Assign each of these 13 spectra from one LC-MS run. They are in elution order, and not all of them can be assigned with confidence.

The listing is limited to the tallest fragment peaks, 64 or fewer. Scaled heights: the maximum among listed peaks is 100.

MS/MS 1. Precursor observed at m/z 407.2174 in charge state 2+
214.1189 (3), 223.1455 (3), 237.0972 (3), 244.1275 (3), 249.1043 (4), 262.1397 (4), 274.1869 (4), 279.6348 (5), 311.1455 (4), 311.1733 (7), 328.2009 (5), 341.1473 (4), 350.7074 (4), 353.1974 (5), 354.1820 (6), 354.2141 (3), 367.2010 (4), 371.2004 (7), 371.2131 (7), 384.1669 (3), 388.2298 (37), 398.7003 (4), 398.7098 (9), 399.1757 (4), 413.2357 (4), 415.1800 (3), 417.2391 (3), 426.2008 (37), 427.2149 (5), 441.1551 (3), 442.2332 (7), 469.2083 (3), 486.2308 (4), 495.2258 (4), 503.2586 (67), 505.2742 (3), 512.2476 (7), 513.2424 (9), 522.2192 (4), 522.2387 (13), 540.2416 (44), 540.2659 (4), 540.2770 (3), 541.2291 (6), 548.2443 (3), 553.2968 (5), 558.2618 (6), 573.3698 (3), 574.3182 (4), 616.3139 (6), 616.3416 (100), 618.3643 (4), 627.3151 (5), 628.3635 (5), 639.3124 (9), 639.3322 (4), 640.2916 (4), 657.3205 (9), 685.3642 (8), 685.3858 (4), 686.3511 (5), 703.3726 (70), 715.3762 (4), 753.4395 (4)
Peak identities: y2 +VR = 274.1869 | y3 +N = 388.2298 | y4 +D = 503.2586 | y5 +I = 616.3416 | y6 +S(-h2o) = 685.3642 | b3 +QS(-h2o)I = 311.1733 | b4 +D = 426.2008 | b5 +N = 540.2416 | b6 +V = 639.3124 | y3-NH3 = 371.2004 | y4-NH3 = 486.2308 | b5-H2O = 522.2387 | a5 = 512.2476 | precursor-NH3++ = 398.7003 | int. NV = 214.1189 | int. IDNV = 442.2332
ID: QS(-h2o)IDNVR
Assignment confidence: very low
Other candidates: nothing close

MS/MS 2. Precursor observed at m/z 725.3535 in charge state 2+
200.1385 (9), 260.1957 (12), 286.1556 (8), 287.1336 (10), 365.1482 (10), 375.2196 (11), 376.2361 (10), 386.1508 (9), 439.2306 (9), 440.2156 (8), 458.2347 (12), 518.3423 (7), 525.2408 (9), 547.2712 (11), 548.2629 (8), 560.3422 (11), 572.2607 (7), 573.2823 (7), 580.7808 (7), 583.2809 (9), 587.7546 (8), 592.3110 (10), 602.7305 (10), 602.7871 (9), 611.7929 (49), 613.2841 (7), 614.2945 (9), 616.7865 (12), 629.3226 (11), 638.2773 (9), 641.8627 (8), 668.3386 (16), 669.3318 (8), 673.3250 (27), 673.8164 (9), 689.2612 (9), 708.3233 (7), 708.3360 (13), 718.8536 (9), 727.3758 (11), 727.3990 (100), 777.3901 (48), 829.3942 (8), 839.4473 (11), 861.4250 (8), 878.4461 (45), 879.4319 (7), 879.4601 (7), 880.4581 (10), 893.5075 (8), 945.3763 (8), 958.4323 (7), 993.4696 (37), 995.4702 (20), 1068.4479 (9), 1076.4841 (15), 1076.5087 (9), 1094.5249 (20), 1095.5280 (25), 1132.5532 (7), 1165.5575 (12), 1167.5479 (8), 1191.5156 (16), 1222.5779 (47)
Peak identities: y2 +IK = 260.1957 | y3 +D = 375.2196 | y4 +K(cam) = 560.3422 | y6 +GC(cam) = 777.3901 | y7 +T = 878.4461 | y8 +D = 993.4696 | y9 +T = 1094.5249 | y10 +A = 1165.5575 | y10++ = 583.2809 | y11 +G = 1222.5779 | y11++ = 611.7929 | y12++ +I = 668.3386 | b6 = 572.2607 | b7 +T = 673.3250 | y7-NH3 = 861.4250 | y9-H2O = 1076.5087 | y11-H2O++ = 602.7871 | b5-H2O = 439.2306 | b5-NH3 = 440.2156 | a2 = 200.1385 | y9 iso1 = 1095.5280
ID: NIGATDTGC(cam)K(cam)DIK
Assignment confidence: moderate
Other candidates: nothing close

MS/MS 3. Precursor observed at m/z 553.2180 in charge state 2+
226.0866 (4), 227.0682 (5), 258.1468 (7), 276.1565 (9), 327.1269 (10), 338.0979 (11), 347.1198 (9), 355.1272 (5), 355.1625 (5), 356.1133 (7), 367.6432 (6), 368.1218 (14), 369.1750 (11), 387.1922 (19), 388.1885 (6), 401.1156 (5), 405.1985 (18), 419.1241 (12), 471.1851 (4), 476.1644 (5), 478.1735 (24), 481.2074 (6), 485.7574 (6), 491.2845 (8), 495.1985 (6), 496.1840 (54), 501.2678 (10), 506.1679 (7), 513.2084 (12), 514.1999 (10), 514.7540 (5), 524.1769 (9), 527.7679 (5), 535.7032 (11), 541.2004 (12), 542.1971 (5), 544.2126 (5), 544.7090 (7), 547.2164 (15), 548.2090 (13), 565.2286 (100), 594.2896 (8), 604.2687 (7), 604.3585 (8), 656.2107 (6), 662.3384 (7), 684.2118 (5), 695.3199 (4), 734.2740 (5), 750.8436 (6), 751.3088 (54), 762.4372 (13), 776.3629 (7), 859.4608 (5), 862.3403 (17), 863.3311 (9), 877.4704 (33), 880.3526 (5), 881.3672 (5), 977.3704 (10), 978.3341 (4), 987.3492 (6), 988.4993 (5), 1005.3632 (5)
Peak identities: no ion series assigned
ID: no confident match

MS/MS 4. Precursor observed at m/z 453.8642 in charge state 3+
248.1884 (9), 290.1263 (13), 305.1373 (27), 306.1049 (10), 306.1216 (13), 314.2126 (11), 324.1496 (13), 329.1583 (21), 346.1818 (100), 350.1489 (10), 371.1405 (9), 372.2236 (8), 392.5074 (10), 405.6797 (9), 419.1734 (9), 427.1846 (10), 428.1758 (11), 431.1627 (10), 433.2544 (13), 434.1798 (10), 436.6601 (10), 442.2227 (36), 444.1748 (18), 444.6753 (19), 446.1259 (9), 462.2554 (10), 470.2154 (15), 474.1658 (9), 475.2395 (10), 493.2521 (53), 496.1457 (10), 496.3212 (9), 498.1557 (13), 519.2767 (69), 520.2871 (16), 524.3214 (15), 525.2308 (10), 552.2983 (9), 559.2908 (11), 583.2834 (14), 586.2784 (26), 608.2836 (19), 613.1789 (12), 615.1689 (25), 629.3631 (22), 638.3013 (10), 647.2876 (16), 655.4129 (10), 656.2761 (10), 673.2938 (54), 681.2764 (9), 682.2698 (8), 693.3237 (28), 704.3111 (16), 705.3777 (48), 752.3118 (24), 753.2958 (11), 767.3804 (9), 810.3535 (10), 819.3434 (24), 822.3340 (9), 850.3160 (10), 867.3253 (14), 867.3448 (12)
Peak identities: y3 +GNR = 346.1818 | y4 +F = 493.2521 | y6 +GD(-h2o) = 647.2876 | y6++ = 324.1496 | y7 +G = 704.3111 | y8 +D = 819.3434 | b4 = 470.2154 | b6 +AD = 656.2761 | b9 +GGD(-h2o) = 867.3448 | b9++ = 434.1798 | y3-NH3 = 329.1583 | y4-H2O = 475.2395 | b3-H2O = 305.1373 | b3-NH3 = 306.1216 | b8-H2O = 752.3118 | b8-NH3 = 753.2958 | b9-NH3 = 850.3160 | a4 = 442.2227
ID: ANHFADGGD(-h2o)FGNR
Assignment confidence: moderate
Other candidates: nothing close

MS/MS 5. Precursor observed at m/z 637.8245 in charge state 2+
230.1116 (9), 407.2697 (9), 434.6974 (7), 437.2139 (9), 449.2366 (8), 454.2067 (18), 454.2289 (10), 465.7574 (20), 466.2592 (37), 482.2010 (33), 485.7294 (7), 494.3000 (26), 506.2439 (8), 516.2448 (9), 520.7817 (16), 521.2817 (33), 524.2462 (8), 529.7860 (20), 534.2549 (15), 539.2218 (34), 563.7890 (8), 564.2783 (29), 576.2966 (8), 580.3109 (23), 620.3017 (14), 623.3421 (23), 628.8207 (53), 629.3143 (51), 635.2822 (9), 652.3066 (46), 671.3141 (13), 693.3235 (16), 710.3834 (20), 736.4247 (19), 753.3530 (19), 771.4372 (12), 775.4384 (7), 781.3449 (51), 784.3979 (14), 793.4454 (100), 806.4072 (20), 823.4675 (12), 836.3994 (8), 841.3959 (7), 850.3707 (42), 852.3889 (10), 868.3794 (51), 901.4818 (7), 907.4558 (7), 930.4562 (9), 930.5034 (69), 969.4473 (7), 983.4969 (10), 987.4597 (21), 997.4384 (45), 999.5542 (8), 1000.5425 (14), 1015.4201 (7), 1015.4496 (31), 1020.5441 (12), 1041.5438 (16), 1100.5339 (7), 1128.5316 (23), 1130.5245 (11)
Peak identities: no ion series assigned
ID: no confident match

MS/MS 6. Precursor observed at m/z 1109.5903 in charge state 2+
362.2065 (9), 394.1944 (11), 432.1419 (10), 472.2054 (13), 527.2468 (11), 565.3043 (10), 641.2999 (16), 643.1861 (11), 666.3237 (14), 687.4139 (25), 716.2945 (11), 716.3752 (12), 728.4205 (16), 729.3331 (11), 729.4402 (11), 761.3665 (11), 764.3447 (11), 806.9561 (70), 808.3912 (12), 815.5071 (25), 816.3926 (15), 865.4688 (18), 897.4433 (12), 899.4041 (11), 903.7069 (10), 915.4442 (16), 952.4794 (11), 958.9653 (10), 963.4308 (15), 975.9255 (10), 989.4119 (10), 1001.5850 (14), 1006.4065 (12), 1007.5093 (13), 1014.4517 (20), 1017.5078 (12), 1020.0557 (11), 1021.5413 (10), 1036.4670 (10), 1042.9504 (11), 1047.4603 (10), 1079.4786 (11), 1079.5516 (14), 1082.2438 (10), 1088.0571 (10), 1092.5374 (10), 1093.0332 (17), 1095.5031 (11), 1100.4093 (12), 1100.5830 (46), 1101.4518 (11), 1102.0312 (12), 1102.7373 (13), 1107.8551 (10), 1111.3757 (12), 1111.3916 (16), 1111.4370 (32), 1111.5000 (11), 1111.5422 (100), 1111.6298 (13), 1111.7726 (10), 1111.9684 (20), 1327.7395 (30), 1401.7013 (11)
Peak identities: y6 = 687.4139 | y7 +K = 815.5071 | y15++ = 806.9561 | b3 +FLT = 362.2065 | b7 = 764.3447 | precursor-H2O++ = 1100.5830
ID: FLTEN(deam)GTKPLDADKVNSIVR
Assignment confidence: moderate
Other candidates: nothing close

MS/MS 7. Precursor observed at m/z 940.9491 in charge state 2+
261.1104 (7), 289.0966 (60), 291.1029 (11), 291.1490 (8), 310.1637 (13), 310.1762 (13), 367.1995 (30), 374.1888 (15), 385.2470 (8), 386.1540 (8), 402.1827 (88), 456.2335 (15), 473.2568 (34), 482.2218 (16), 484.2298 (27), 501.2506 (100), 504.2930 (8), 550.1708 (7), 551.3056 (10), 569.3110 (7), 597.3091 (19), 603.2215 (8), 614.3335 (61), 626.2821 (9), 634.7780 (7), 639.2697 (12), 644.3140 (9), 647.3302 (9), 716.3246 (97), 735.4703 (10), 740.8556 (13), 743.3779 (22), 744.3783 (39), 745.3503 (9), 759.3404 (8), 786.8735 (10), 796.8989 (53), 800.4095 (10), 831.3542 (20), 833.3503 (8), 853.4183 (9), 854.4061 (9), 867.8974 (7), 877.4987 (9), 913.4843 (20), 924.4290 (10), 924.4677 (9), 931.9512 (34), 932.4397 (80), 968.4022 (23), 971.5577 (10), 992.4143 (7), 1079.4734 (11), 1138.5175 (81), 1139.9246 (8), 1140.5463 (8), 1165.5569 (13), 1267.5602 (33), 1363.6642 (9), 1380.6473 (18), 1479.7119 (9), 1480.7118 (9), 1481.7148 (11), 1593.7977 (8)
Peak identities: y2 +YK = 310.1762 | y3 +G = 367.1995 | y4 +D = 482.2218 | y6 +SF = 716.3246 | y7 +D = 831.3542 | y8 +H = 968.4022 | y10 +GL = 1138.5175 | y11 +E = 1267.5602 | y12 +L = 1380.6473 | y13 +V = 1479.7119 | b3 +C(pam)QV = 402.1827 | b4 +V = 501.2506 | b5 +L = 614.3335 | b6 +E = 743.3779 | b8 +GL = 913.4843 | b10 +HD = 1165.5569 | b15++ = 867.8974 | b5-NH3 = 597.3091 | a3 = 374.1888 | a4 = 473.2568 | precursor-H2O++ = 931.9512 | precursor-NH3++ = 932.4397 | y13 iso1 = 1480.7118 | y13 iso2 = 1481.7148
ID: C(pam)QVVLEGLHDSFDGYK
Assignment confidence: moderate
Other candidates: nothing close

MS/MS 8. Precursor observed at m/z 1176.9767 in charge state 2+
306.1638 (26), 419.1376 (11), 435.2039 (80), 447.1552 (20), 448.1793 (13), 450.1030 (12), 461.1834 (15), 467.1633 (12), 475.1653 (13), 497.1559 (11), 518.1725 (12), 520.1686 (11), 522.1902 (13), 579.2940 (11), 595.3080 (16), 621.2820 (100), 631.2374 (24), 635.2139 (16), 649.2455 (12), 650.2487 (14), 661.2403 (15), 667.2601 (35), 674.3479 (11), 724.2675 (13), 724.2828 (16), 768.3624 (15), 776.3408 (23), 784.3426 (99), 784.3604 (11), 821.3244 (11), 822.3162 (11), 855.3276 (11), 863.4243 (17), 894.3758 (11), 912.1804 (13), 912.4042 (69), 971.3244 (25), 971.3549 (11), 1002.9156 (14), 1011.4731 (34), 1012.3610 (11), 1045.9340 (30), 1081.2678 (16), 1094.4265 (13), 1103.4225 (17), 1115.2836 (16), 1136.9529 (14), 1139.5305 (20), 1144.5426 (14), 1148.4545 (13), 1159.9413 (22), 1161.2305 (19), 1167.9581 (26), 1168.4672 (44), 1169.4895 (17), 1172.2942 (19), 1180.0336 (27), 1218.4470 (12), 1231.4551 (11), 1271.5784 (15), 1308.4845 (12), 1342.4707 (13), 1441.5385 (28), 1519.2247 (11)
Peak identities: no ion series assigned
ID: no confident match

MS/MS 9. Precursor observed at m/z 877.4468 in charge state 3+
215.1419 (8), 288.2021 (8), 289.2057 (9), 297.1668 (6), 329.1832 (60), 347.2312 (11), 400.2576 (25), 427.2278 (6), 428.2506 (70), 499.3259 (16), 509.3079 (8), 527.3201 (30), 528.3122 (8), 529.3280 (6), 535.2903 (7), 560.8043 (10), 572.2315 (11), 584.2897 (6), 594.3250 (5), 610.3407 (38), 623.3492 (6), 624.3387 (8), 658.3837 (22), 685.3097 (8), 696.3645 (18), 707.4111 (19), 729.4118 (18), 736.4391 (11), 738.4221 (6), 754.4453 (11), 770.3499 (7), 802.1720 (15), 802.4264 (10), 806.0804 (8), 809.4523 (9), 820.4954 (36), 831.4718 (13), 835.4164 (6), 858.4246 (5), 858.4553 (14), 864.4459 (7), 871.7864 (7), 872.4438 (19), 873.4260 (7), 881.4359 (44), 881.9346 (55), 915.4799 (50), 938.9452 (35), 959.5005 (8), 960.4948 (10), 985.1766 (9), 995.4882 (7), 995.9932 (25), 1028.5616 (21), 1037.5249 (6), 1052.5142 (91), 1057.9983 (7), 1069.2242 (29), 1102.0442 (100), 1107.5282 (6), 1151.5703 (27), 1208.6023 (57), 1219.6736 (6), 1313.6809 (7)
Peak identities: no ion series assigned
ID: no confident match

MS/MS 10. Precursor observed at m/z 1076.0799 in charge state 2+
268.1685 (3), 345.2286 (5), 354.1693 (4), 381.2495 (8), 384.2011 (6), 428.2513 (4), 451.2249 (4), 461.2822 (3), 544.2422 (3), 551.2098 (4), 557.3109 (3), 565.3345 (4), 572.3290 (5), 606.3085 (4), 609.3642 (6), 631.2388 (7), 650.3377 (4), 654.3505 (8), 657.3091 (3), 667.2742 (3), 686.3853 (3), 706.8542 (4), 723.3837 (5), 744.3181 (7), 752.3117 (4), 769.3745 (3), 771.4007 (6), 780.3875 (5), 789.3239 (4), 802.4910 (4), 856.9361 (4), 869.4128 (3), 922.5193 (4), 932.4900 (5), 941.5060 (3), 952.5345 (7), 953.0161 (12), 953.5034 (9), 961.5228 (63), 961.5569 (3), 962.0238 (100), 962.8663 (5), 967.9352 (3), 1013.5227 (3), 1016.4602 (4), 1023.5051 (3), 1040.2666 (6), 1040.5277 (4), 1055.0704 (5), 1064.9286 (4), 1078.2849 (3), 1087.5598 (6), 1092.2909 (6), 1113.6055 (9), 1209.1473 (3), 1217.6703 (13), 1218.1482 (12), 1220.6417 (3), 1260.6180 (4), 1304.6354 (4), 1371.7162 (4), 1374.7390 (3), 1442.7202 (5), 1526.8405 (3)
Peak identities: y3 +GIR = 345.2286 | y10 = 1113.6055 | y10++ = 557.3109 | y12++ +AD = 650.3377 | y14++ +LE = 771.4007 | y18++ = 961.5228 | b6 = 609.3642 | b9 +LEA = 922.5193 | y11-NH3++ = 606.3085 | y18-NH3++ = 953.0161 | int. PLG = 268.1685 | int. PLGI = 381.2495 | y18++ iso1 = 962.0238
ID: LDPLGILEADLSGERPEGIR via the M+1 peak
Assignment confidence: moderate
Other candidates: nothing close

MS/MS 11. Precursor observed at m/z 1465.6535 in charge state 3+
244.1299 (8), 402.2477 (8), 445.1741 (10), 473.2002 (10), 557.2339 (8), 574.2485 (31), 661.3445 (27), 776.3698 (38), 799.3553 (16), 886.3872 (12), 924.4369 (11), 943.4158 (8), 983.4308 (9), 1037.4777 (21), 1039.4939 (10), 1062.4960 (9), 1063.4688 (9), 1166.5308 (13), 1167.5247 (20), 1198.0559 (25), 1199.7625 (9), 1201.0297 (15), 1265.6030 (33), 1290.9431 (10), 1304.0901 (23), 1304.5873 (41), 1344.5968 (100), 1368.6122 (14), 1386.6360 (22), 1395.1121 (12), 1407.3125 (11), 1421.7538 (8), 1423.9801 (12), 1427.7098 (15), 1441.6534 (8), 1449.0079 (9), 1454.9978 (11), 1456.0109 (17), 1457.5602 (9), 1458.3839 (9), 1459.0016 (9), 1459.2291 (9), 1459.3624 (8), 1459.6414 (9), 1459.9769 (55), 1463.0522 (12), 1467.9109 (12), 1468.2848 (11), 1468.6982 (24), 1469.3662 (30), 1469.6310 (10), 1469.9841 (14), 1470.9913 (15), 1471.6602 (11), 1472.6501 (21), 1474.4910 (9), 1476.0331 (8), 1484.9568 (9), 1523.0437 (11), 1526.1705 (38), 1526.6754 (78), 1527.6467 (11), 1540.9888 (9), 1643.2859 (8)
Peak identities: no ion series assigned
ID: unidentified

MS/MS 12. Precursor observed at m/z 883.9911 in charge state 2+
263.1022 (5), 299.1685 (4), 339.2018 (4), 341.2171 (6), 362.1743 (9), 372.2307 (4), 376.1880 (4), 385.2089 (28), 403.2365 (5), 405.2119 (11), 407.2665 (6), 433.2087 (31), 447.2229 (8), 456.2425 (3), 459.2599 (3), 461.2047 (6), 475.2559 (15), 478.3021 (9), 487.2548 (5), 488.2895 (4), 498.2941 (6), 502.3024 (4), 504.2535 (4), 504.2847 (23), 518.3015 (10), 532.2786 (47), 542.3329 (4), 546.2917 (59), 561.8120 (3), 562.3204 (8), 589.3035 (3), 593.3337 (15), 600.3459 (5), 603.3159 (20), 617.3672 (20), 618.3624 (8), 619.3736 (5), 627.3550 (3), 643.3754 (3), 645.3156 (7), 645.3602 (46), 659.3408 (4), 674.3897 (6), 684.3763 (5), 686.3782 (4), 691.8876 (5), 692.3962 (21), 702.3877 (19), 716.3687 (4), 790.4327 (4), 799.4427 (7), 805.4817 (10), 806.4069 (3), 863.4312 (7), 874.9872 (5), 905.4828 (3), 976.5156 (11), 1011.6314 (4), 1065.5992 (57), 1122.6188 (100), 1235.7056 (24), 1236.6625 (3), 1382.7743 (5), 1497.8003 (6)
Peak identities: no ion series assigned
ID: unidentified

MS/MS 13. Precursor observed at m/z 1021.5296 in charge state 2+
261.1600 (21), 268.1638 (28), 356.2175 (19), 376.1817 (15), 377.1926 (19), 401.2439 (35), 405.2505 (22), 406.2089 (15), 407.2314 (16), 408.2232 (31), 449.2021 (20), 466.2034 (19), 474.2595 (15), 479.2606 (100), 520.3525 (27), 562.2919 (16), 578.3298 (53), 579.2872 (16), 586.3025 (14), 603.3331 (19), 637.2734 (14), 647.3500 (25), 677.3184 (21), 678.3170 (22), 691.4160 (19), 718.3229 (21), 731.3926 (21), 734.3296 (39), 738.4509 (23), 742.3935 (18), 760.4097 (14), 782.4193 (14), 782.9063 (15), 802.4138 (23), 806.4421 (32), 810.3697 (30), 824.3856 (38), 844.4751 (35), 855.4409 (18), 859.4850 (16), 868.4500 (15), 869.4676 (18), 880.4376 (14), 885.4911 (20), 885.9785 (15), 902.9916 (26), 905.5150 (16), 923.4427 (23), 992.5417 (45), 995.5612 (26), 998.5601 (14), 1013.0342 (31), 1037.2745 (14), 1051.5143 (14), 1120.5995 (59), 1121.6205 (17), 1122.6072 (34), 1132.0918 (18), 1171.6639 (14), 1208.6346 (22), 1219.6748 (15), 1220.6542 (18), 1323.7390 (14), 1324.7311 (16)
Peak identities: y4 = 520.3525 | y6 +FA = 738.4509 | y9 +EGA = 995.5612 | y12 +SQL = 1323.7390 | y13++ +C(cam) = 742.3935 | b3 +LIE = 356.2175 | b6 +MAC(cam) = 718.3229 | y11-NH3 = 1219.6748 | y12 iso1 = 1324.7311
ID: LIEMAC(cam)SQLEGAFALLFK via the M+1 peak
Assignment confidence: low
Other candidates: nothing close

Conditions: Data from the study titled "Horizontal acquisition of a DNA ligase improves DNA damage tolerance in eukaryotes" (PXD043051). Organism: Adineta vaga. Soluble protein extraction by Dounce lysis, dialysis, FASP tryptic digestion, nanoUHPLC (C18 25 cm) on timsTOF Pro (Bruker) nanoLC-MS/MS. Sample conditions: material: whole animal soluble protein extract. Cleavage enzyme: trypsin. Recorded on timsTOF Pro.